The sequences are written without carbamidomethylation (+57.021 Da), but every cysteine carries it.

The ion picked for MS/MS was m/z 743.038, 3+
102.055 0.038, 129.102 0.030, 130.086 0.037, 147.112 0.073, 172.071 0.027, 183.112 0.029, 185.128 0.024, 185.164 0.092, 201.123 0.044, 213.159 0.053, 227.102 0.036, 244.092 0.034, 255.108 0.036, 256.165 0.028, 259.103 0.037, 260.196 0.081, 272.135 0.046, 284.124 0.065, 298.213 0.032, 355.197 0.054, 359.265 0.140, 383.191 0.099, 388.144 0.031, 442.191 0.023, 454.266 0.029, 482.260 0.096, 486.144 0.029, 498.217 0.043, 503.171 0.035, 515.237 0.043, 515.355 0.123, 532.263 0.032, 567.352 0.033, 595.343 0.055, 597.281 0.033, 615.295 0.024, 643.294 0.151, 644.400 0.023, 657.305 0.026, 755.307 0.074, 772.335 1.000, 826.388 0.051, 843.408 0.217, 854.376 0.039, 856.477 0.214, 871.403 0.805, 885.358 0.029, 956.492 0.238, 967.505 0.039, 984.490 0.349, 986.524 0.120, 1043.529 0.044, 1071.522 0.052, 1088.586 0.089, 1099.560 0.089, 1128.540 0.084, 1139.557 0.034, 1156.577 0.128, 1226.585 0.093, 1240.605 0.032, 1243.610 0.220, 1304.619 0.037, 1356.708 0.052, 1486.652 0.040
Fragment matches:
102.06,imm(E)
129.10,y1-H2O
130.09,y1-NH3
147.11,y1
172.07,internal-GN
183.11,internal-IS-H2O
185.16,internal-VI-CO
201.12,internal-IS
213.16,internal-VI
227.10,internal-PE
244.09,internal-NE
255.11,b2-NH3
256.17,internal-GVV
259.10,internal-SGN
260.20,y2
272.14,b2
284.12,internal-PEG
359.27,y3
383.19,internal-PEGV
388.14,internal-SGNE
482.26,internal-PEGVV
515.24,b4
515.36,y5
595.34,internal-PEGVVL
615.30,a5
643.29,b5
644.40,y6
755.31,b6-NH3
772.34,b6
843.41,a7
854.38,b7-NH3
856.48,y8
871.40,b7
956.49,a8
967.51,y9-H2O
984.49,b8
1043.53,a9
1071.52,b9
1099.56,y10
1128.54,b10
1139.56,y11-NH3
1156.58,y11
1226.59,y12-NH3
1243.61,y12
1356.71,y13
1486.65,b13
Likeliest peptide: DRWGQEVISGNEDPEGVVLK, 0.99
Modified residues: none | Elemental formula: C96H151N27O34 | Bond coverage: 15 of 19 | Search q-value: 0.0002

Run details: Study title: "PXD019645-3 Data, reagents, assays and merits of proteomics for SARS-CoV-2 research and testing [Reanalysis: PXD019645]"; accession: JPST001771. The sample: material: cells. For digestion, trypsin was used. The instrument was Orbitrap Fusion Lumos.